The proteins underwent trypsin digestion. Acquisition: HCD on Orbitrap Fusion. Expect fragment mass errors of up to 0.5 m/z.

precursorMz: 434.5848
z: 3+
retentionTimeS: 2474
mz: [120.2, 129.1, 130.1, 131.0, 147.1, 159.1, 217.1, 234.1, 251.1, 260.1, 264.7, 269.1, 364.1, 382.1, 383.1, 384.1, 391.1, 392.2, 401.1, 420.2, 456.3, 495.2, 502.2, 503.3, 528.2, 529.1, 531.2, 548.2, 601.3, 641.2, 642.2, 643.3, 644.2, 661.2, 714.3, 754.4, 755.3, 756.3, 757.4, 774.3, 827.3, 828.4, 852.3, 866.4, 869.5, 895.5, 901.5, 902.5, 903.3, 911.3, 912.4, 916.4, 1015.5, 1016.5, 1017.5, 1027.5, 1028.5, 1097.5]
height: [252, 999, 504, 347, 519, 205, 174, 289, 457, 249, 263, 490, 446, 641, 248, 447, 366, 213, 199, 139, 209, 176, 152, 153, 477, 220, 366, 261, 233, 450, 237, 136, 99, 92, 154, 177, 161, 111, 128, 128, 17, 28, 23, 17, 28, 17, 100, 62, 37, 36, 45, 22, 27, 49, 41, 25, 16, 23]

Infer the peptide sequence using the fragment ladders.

The 3+ precursor ion, m/z 434.5848, has neutral mass 1300.733 Da.

y ions, from the C-terminus, starting at water plus a proton (19.018):
y1 147.1: +128.1 = K/Q
y2 260.1: +113.0 = L/I
y3 391.1: +131.0 = M
y4 528.2: +137.1 = H
y5 641.2: +113.0 = L/I
y6 754.4: +113.2 = L/I
y7 901.5: +147.1 = F
y8 1015.5: +114.0 = N
From the final y ion to the full peptide (MH+): 286.2 = a gap that this step does not resolve

b series, N-terminal residue first, counted from a proton (1.007):
b(n) 401.1: +400.1 = a gap that this step does not resolve
b(n) 548.2: +147.1 = F
b(n) 661.2: +113.0 = L/I
b(n) 774.3: +113.1 = L/I
b(n) 911.3: +137.0 = H
Step from the final b ion to the whole peptide (MH+ - H2O): 372.4 = perhaps W + W

Partial sequence: [286.2 Da]NFLLHML(K/Q). Each L may be isoleucine.

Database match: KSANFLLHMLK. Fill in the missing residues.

The gap of 286.2 is KSA, calculated 286.164.
The whole peptide comes to 1300.733 Da, against 1300.733 measured.

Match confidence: confident
Labelled peaks: 129.1 y1-H2O | 147.1 y1 | 260.1 y2 | 264.7 y4 2+ | 269.1 b3-H2O | 384.1 b4-NH3 | 391.1 y3 | 401.1 b4 | 456.3 b8 2+ | 528.2 y4 | 529.1 y4 isotope | 548.2 b5 | 641.2 y5 | 642.2 y5 isotope | 661.2 b6 | 754.4 y6 | 757.4 b7-NH3 | 774.3 b7 | 901.5 y7 | 902.5 y7 isotope | 911.3 b8 | 1015.5 y8